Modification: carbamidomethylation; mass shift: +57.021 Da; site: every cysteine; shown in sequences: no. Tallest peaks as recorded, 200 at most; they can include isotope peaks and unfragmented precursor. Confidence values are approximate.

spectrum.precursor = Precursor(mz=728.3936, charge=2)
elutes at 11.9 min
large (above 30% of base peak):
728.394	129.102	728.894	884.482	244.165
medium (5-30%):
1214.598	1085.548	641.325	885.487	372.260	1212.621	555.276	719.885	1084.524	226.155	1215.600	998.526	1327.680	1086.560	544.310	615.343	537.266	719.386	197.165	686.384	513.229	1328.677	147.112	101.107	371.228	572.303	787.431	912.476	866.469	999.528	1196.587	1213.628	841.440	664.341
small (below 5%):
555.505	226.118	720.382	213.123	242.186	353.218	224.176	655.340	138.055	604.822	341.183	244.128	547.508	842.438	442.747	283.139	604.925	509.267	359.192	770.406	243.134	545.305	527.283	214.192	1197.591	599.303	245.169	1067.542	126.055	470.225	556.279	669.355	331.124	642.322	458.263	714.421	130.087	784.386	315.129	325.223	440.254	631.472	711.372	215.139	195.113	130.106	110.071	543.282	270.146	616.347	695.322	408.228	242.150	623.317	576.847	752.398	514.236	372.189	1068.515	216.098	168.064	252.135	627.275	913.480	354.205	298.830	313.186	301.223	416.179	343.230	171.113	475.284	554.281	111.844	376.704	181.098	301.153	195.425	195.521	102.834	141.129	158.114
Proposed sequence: KIESNPTAAGDKPK (prob. 99%)
Mods: none
Elemental formula: C62H106N18O22
Calculated mass: 1454.7729 Da
Precursor error: -0.2 ppm
Cleavages seen: 12 of 13
Taxon: Mytilus edulis
Observed mass: 1454.773 Da
Peak labels: 101.107 -> a1, 129.102 -> y1-H2O, 130.087 -> y1-NH3, 130.106 -> y1-H2O iso1, 147.112 -> y1, 214.192 -> a2, 215.139 -> int. IE-CO, 224.176 -> b2-H2O, 226.155 -> y2-H2O, 242.186 -> b2, 243.134 -> int. IE, 244.128 -> int. DK, 244.165 -> y2, 245.169 -> y2 iso1, 252.135 -> int. PTA-H2O, 270.146 -> int. PTA, 301.153 -> int. GDK, 315.129 -> int. AAGD, 331.124 -> int. ESN, 341.183 -> int. DKP, 343.230 -> a3, 353.218 -> b3-H2O, 354.205 -> b3-NH3, 371.228 -> b3, 372.189 -> int. AGDK, 372.260 -> y3, 376.704 -> b7-H2O(2+), 440.254 -> b4-H2O, 442.747 -> y9(2+), 458.263 -> b4, 513.229 -> int. PTAAGD, 514.236 -> int. PTAAGD iso1, 527.283 -> y5-NH3, 543.282 -> y11(2+), 544.310 -> y5, 555.276 -> b5-NH3, 556.279 -> b5-NH3 iso1, 572.303 -> b5, 615.343 -> y6, 616.347 -> y6 iso1, 655.340 -> b13(2+), 664.341 -> y13(2+), 669.355 -> b6, 686.384 -> y7, 719.386 -> precursor-H2O(2+), 719.885 -> precursor-NH3(2+), 720.382 -> precursor-NH3(2+) iso1, 728.394 -> precursor(2+), 728.894 -> precursor(2+) iso1, 752.398 -> b7-H2O, 770.406 -> b7, 787.431 -> y8, 841.440 -> b8, 842.438 -> b8 iso1, 866.469 -> y9-H2O, 884.482 -> y9, 885.487 -> y9 iso1, 912.476 -> b9, 913.480 -> b9 iso1, 998.526 -> y10, 999.528 -> y10 iso1, 1067.542 -> y11-H2O, 1084.524 -> b11, 1085.548 -> y11, 1086.560 -> y11 iso1, 1196.587 -> y12-H2O, 1197.591 -> y12-H2O iso1, 1212.621 -> b12, 1213.628 -> b12 iso1, 1214.598 -> y12, 1215.600 -> y12 iso1, 1327.680 -> y13, 1328.677 -> y13 iso1

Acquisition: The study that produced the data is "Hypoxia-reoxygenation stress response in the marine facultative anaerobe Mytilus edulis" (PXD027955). The sample material stems from Mytilus edulis. Recorded for this sample: material: digestive gland mitochondria; extract: phosphoprotein enrichment; treatment: hypoxia-reoxygenation (10 min anoxia, 15 min reoxygenation). Proteins were digested with trypsin. Instrument for these spectra: Q Exactive.